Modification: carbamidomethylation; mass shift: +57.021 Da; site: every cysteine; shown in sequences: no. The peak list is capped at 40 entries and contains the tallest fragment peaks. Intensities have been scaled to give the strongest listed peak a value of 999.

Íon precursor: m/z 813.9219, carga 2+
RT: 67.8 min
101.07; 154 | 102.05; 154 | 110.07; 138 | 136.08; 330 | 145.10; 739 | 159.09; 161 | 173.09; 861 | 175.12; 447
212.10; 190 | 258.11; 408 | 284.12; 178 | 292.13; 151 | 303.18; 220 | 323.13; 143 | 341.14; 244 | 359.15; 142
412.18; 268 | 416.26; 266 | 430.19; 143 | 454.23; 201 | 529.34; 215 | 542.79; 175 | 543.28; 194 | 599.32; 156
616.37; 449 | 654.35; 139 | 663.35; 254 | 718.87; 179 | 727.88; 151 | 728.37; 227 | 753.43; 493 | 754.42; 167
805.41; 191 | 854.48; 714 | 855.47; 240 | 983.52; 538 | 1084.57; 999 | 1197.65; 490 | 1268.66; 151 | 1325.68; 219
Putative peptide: TAEGALTETHSILQR (0.99)
Modifications: none; Elemental formula: C68H115N21O25; Matched intensity: 80%; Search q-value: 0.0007
Peaks accounted for: imm Q at 101.07, imm E at 102.05, imm H at 110.07, a2 at 145.10, b2 at 173.09, y1 at 175.12, int AEG at 258.11, b3-H2O at 284.12, y2 at 303.18, b4-H2O at 341.14, b4 at 359.15, b5-H2O at 412.18, y3 at 416.26, b5 at 430.19, y4 at 529.34, y9++ at 542.79, y9++ iso1 at 543.28, y5 at 616.37, y12-H2O++ at 654.35, y12++ at 663.35, y13-H2O++ at 718.87, y13++ at 727.88, y6 at 753.43, parent-NH3++ at 805.41, y7 at 854.48, y8 at 983.52, y9 at 1084.57, y10 at 1197.65

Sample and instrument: Proteins were subjected to digestion with trypsin. The spectra come from Q Exactive, and fragmentation was by HCD.